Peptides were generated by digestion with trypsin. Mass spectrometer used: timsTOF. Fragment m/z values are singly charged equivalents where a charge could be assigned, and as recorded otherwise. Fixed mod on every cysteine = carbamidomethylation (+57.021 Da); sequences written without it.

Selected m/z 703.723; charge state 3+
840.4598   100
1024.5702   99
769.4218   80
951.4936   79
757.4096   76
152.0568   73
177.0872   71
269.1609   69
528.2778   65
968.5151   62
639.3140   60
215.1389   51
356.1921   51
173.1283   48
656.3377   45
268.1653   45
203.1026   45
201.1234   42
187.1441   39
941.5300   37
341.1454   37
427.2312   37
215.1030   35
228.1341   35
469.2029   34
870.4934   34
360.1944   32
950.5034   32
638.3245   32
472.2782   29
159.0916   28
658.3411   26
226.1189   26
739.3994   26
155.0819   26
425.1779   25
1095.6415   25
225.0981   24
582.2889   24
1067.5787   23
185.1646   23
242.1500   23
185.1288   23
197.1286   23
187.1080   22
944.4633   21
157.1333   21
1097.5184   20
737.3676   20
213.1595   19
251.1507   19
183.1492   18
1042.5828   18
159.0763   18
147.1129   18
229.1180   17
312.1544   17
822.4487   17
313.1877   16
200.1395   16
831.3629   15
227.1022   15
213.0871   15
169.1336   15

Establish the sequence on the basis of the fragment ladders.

At charge 3+, a precursor m/z of 703.723 gives a neutral mass of 2108.147 Da.

y series, read from the C-terminus, beginning at water plus a proton (19.018):
y2 269.1609: +250.1431 = a gap that may be H + L/I (this step gives no order)
y3 356.1921: +87.0312 = S
y4 427.2312: +71.0391 = A
y5 528.2778: +101.0466 = T
y6 656.3377: +128.0599 = Q
y7 769.4218: +113.0841 = L/I
y8 840.4598: +71.0380 = A
y9 968.5151: +128.0553 = Q
y10 1067.5787: +99.0636 = V
Going from the last y ion to the whole peptide (MH+): 1041.58 = an unresolved gap

b-ion series, N-terminus onward, starting at 1.007 (a proton):
b(n) 658.3411: +657.3338 = an unresolved gap
b(n) 757.4096: +99.0685 = V
b(n) 870.4934: +113.0838 = L/I
b(n) 941.5300: +71.0366 = A
b(n) 1042.5828: +101.0528 = T

From these steps alone: <gap 657.3338>VLATVQALQTAS<gap 250.1431>. L is written for L/I.

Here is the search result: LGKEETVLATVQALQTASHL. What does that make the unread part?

- LGKEET: calculated 657.333, observed 657.3338
- HL: calculated 250.143, observed 250.1431
The peptide's calculated mass is 2108.148 Da.

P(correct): 99%
Fragment assignments: 269.16 y2, 356.19 y3, 427.23 y4, 528.28 y5, 656.34 y6, 769.42 y7, 840.46 y8, 968.52 y9, 1067.58 y10, 658.34 b6, 757.41 b7, 870.49 b8, 941.53 b9, 1042.58 b10, 251.15 y2-H2O, 638.32 y6-H2O, 639.31 y6-NH3, 822.45 y8-H2O, 950.50 y9-H2O, 951.49 y9-NH3, 739.40 b7-H2O, 1024.57 b10-H2O, 157.13 internal-LA-CO, 159.08 internal-AS, 173.13 internal-TV-CO, 185.13 internal-LA, 185.16 internal-VL-CO, 200.14 internal-VQ-CO, 201.12 internal-TV, 213.16 internal-VL, 225.10 internal-SH, 228.13 internal-VQ, 242.15 internal-LQ, 313.19 internal-QAL